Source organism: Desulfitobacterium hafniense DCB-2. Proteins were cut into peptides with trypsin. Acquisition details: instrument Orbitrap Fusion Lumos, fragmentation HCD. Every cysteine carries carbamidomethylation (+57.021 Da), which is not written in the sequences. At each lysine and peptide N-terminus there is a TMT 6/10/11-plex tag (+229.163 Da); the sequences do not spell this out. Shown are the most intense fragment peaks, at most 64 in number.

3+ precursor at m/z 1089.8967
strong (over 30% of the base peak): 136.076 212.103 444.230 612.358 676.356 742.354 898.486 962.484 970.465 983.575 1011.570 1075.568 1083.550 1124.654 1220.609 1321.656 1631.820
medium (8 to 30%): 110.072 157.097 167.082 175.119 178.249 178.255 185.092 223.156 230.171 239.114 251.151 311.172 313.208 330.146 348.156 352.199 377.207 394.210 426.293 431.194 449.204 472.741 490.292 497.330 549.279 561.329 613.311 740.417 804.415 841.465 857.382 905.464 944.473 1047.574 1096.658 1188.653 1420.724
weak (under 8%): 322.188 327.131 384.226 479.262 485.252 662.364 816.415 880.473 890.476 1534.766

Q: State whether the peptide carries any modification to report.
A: Yes, oxidation on M1.

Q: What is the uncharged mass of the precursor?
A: Neutral mass = 3 × (m/z − 1.00728) = 3266.668 Da.

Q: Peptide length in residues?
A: Length: 26 residues.

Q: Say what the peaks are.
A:
175.119	y1+
322.188	y2+
485.252	y3+
613.311	y4+
742.354	y5+
857.382	y6+
970.465	y7+
1083.550	y8+
1220.609	y9+
1321.656	y10+
1420.724	y11+
1534.766	y12+
1631.820	y13+
816.415	y13++
377.207	b1+
490.292	b2+
561.329	b3+
676.356	b4+
804.415	b5+
905.464	b6+
962.484	b7+
1075.568	b8+
1188.653	b9+
426.293	b2-CH4SO+
497.330	b3-CH4SO+
612.358	b4-CH4SO+
740.417	b5-CH4SO+
841.465	b6-CH4SO+
898.486	b7-CH4SO+
944.473	b7-H2O+
1011.570	b8-CH4SO+
1124.654	b9-CH4SO+
1047.574	a8+
157.097	internal PS-CO
167.082	internal PS-H2O
185.092	internal PS
212.103	internal PN
223.156	internal HI-CO
239.114	internal TH
251.151	internal HI
311.172	internal PNV
330.146	internal PSY-H2O
348.156	internal PSY
352.199	internal THI
449.204	internal PSYT
479.262	internal HILD
549.279	internal PNVTH
662.364	internal PNVTHI
110.072	Imm-H
136.076	Imm-Y
230.171	tag ion

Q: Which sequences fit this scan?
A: M[Oxidation]LADQTGLLPSYTPNVTHILDEQYFR, probability 99%

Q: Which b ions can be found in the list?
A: b1, b2, b3, b4, b5, b6, b7, b8 and b9.

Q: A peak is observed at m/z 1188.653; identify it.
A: m/z 1188.653 is b9+: the first 9 residues (MLADQTGLL), charge 1+.

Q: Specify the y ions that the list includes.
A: y1, y2, y3, y4, y5, y6, y7, y8, y9, y10, y11, y12 and y13.